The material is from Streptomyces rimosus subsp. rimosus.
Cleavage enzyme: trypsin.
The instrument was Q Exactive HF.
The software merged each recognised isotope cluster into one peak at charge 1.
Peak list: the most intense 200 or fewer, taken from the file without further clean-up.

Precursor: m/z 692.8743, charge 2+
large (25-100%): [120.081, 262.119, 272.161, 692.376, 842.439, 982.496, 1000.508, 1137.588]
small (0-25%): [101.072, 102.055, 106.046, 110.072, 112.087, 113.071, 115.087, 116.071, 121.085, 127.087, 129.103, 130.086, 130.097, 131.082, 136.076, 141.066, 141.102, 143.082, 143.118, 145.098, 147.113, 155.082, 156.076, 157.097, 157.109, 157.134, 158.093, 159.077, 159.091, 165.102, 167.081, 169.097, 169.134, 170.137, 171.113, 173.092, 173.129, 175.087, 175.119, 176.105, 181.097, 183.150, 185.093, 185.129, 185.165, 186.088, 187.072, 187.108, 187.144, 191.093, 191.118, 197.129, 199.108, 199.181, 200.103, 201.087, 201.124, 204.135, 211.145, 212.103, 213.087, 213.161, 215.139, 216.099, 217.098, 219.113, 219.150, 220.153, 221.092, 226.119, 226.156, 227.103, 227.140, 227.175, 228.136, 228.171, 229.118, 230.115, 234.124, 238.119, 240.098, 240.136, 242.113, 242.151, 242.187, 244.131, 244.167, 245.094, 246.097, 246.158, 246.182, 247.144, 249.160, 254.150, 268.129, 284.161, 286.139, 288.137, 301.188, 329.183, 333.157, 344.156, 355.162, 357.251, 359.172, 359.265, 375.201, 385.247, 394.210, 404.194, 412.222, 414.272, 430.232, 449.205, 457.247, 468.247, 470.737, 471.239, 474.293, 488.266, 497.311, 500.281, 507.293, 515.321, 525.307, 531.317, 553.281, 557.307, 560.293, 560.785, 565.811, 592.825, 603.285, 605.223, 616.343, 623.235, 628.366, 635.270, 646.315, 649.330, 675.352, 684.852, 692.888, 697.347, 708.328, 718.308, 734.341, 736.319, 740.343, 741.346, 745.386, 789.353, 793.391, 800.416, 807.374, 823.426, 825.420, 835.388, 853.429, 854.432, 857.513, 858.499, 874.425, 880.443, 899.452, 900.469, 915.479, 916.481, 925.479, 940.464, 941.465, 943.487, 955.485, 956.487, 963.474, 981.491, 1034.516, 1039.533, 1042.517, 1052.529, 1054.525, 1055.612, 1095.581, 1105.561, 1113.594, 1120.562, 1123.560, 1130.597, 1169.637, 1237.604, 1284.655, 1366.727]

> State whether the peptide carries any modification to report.
Negative.

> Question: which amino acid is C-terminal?
Arginine (R).

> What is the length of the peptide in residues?
13 residues in total.

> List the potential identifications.
TGLIGTPEQIAER
Reliability: confident

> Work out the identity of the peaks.
1000.508 y(9), 842.439 y(7), 272.161 b(3), 982.496 y(9)-H2O, 175.119 y(1), 1113.594 y(10), 880.443 b(9)-NH3, 159.077 b(2), 943.487 y(8), 1095.581 y(10)-H2O, 616.343 y(5), 199.181 int. LI-CO, 925.479 y(8)-H2O, 254.150 b(3)-H2O, 357.251 a(4), 158.093 y(1)-NH3, 171.113 int. GL, 375.201 y(3), 244.167 a(3), 745.386 y(6), 185.129 int. IA, 143.118 int. GL-CO, 157.134 int. IA-CO, 101.072 Q immonium, 825.420 y(7)-NH3, 227.175 int. LI, 525.307 b(6)-H2O, 355.162 int. PEQ, 173.092 int. AE-CO, 199.108 int. TP, 385.247 b(4), 112.087 R-NH3 immonium, 102.055 E immonium, 131.082 a(2), 141.066 b(2)-H2O, 468.247 int. PEQI, 181.097 int. TP-H2O, 227.103 int. PE, 201.087 int. AE, 157.109 y(1)-H2O, 242.151 int. QI